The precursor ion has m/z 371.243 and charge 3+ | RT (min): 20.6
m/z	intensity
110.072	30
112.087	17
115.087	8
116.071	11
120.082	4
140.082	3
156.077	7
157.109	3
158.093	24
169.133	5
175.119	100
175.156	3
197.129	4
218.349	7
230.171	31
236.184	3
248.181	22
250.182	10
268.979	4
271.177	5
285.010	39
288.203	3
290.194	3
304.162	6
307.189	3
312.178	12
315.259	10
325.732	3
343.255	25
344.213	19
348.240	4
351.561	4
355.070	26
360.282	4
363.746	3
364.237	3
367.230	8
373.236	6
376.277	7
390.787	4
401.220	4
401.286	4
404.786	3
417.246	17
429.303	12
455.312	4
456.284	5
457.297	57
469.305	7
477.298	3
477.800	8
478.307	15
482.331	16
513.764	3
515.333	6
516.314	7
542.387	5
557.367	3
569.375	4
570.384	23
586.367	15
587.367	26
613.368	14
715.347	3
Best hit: [+229.1629]-IRPVIER, 99%
Mods: a TMT 6/10/11-plex tag on the N-terminus
Molecular formula: C47[13C]4H91N14[15N]O12
Theoretical neutral mass: 1110.7076 Da
Matched intensity: 40%
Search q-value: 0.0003
Source protein: Reticulon 4 interacting protein 1 (Rtn4ip1, A0ABK0L383)
Taxon: Rattus norvegicus
Observed mass: 1110.707 Da
Order not fixed by the main ion series: none
Peak assignments:
110.072	30	unassigned
112.087	17	immonium R-NH3
115.087	8	unassigned
116.071	11	unassigned
120.082	4	unassigned
140.082	3	unassigned
156.077	7	unassigned
157.109	3	y_1-H2O
158.093	24	y_1-NH3
169.133	5	unassigned
175.119	100	y_1
175.156	3	unassigned
197.129	4	unassigned
218.349	7	unassigned
230.171	31	cleaved tag
236.184	3	unassigned
248.181	22	unassigned
250.182	10	b_2^2+
268.979	4	unassigned
271.177	5	unassigned
285.010	39	unassigned
288.203	3	unassigned
290.194	3	b_3-NH3^2+
304.162	6	y_2
307.189	3	y_5^2+
312.178	12	unassigned
315.259	10	a_1
325.732	3	unassigned
343.255	25	b_1
344.213	19	unassigned
348.240	4	b_4^2+
351.561	4	unassigned
355.070	26	unassigned
360.282	4	unassigned
363.746	3	unassigned
364.237	3	unassigned
367.230	8	unassigned
373.236	6	unassigned
376.277	7	unassigned
390.787	4	unassigned
401.220	4	unassigned
401.286	4	unassigned
404.786	3	b_5^2+
417.246	17	y_3
429.303	12	unassigned
455.312	4	unassigned
456.284	5	unassigned
457.297	57	unassigned
469.305	7	b_6^2+
477.298	3	unassigned
477.800	8	unassigned
478.307	15	unassigned
482.331	16	b_2-NH3
513.764	3	unassigned
515.333	6	unassigned
516.314	7	y_4
542.387	5	unassigned
557.367	3	unassigned
569.375	4	unassigned
570.384	23	unassigned
586.367	15	unassigned
587.367	26	unassigned
613.368	14	y_5
715.347	3	unassigned

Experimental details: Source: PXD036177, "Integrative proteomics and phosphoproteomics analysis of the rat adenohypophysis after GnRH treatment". Source organism: Rattus norvegicus. Experimental condition: material: adenohypophysis; multiplexed conditions: negative control and GnRH (gonadorelin) treated. Proteolysis was carried out with trypsin. Recorded with HCD fragmentation (instrument: Q Exactive HF).